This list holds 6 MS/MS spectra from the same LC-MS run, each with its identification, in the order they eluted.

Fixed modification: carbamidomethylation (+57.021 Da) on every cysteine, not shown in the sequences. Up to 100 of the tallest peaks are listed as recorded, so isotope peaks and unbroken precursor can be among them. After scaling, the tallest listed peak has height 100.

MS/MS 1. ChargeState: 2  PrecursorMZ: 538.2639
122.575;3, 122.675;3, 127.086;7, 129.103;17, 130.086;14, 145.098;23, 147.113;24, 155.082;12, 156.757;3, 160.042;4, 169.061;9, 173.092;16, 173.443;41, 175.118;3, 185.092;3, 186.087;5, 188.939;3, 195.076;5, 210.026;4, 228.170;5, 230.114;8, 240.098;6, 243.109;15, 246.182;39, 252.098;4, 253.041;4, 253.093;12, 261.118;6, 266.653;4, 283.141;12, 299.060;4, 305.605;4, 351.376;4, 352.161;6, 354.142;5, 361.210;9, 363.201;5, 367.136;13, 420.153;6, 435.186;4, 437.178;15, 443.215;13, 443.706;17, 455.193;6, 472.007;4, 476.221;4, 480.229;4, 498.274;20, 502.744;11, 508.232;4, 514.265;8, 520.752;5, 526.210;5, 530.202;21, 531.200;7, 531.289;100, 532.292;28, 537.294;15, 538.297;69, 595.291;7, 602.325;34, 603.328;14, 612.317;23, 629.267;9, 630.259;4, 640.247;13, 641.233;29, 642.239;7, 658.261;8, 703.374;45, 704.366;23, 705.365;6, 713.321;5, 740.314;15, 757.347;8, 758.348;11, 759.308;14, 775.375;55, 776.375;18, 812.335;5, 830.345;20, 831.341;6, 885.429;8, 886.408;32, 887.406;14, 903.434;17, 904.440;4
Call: ATQYNHDVK
Probability correct: 99%
Other possibilities: none in contention
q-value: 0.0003
Neutral mass: 1074.513 Da
Residues the ladder does not order: none
Assignments: 147.113 (y1) | 246.182 (y2) | 361.210 (y3) | 498.274 (y4) | 612.317 (y5) | 775.375 (y6) | 903.434 (y7) | 502.744 (y8 2+) | 173.092 (b2) | 830.345 (b7) | 129.103 (y1-H2O) | 130.086 (y1-NH3) | 228.170 (y2-H2O) | 595.291 (y5-NH3) | 758.348 (y6-NH3) | 885.429 (y7-H2O) | 886.408 (y7-NH3) | 443.215 (y7-H2O 2+) | 443.706 (y7-NH3 2+) | 155.082 (b2-H2O) | 283.141 (b3-H2O) | 812.335 (b7-H2O) | 145.098 (a2) | 352.161 (internal HDV) | 367.136 (internal NHD) | 530.202 (internal YNHD) | 531.200 (internal YNHD isotope) | 776.375 (y6 isotope) | 831.341 (b7 isotope) | 887.406 (y7-NH3 isotope) | 904.440 (y7 isotope)
Another precursor seems to contribute: EGGQTAPASTR (2+), giving 175.118 (y1) | 363.201 (y3) | 531.289 (y5) | 602.325 (y6) | 703.374 (y7)

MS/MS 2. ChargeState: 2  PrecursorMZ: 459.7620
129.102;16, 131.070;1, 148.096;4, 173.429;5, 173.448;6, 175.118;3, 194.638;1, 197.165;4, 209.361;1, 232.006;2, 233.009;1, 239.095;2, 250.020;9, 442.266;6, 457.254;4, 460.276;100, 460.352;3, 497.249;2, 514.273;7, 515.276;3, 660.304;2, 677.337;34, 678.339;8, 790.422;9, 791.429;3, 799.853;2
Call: KIYGPGAGR
Probability correct: 99%
Other possibilities: none in contention
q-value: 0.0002
Neutral mass: 917.509 Da
Residues the ladder does not order: P5-G8
Assignments: 175.118 (y1) | 457.254 (y5) | 514.273 (y6) | 677.337 (y7) | 790.422 (y8) | 497.249 (y6-NH3) | 660.304 (y7-NH3) | 515.276 (y6 isotope) | 678.339 (y7 isotope) | 791.429 (y8 isotope)

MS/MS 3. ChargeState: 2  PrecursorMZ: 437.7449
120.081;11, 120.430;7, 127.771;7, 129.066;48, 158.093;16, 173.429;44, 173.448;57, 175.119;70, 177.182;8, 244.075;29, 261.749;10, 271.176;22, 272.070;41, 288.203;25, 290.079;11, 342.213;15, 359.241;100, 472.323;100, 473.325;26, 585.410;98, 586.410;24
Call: ECLIALR
Probability correct: 99%
Other possibilities: none in contention
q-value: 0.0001
Neutral mass: 873.475 Da
Residues the ladder does not order: E1-C2
Assignments: 175.119 (y1) | 288.203 (y2) | 359.241 (y3) | 472.323 (y4) | 585.410 (y5) | 290.079 (b2) | 158.093 (y1-NH3) | 271.176 (y2-NH3) | 342.213 (y3-NH3) | 272.070 (b2-H2O) | 473.325 (y4 isotope) | 586.410 (y5 isotope)

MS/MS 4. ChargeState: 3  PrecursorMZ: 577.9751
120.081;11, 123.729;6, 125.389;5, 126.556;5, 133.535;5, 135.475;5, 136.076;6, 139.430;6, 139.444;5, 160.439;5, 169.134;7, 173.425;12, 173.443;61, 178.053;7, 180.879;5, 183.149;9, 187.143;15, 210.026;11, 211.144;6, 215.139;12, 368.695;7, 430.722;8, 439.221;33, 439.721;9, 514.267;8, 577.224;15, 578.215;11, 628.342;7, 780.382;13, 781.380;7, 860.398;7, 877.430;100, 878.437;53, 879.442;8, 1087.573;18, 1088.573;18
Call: LTITDTPIPGTYHFR
Probability correct: 90%
Other possibilities: none in contention
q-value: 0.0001
Neutral mass: 1730.903 Da
Residues the ladder does not order: L1-T2, I3-T6, P7-I8, G10-R15
Assignments: 780.382 (y6) | 877.430 (y7) | 439.221 (y7 2+) | 1087.573 (y9) | 215.139 (b2) | 187.143 (a2) | 183.149 (internal PI-CO) | 211.144 (internal PI) | 120.081 (imm. F) | 136.076 (imm. Y) | 439.721 (y7 2+ isotope) | 781.380 (y6 isotope) | 878.437 (y7 isotope) | 879.442 (y7 2nd isotope) | 1088.573 (y9 isotope)

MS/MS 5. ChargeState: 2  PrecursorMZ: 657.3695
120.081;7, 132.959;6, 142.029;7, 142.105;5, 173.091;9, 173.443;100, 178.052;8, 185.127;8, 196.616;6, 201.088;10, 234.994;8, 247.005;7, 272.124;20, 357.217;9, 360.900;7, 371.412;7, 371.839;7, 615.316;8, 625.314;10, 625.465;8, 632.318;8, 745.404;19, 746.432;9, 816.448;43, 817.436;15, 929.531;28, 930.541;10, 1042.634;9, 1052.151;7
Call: EAALLALEENIK
Probability correct: 99%
Other possibilities: none in contention
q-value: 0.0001
Neutral mass: 1312.724 Da
Residues the ladder does not order: E1-A2, E8-K12
Assignments: 632.318 (y5) | 745.404 (y6) | 816.448 (y7) | 929.531 (y8) | 201.088 (b2) | 272.124 (b3) | 357.217 (y3-NH3) | 173.091 (a2) | 930.541 (y8 isotope)

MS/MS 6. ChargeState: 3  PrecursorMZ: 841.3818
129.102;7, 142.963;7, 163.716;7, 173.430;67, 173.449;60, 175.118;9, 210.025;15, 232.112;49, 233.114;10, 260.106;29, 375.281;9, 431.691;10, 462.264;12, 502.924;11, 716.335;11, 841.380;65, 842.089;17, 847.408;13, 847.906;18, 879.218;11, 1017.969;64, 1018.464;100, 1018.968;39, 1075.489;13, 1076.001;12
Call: CVIDPEDSSVVDNELWSDMRR
Probability correct: 90%
Other possibilities: none in contention
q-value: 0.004
Neutral mass: 2521.124 Da
Residues the ladder does not order: C1-V2, P5-D7, S8-D18, M19-R20
Assignments: 175.118 (y1) | 462.264 (y3) | 847.408 (y14 2+) | 1017.969 (y17 2+) | 1075.489 (y18 2+) | 260.106 (b2) | 232.112 (a2) | 233.114 (a2 isotope) | 847.906 (y14 2+ isotope) | 1018.464 (y17 2+ isotope) | 1018.968 (y17 2+ 2nd isotope)

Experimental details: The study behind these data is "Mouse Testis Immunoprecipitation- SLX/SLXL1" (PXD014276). In terms of species, the sample is from Mus musculus. Immunoprecipitation of SLX/SLXL1 from mouse testis lysate followed by mass spectrometry. Testes from wild type, Slx knockout, Slxl1 knockout and double knockout males were compared to identify interacting proteins. Experimental condition: material: testis lysate; treatment: SLX/SLXL1 antibody immunoprecipitation. The enzyme used for digestion was trypsin. Fragmented using HCD.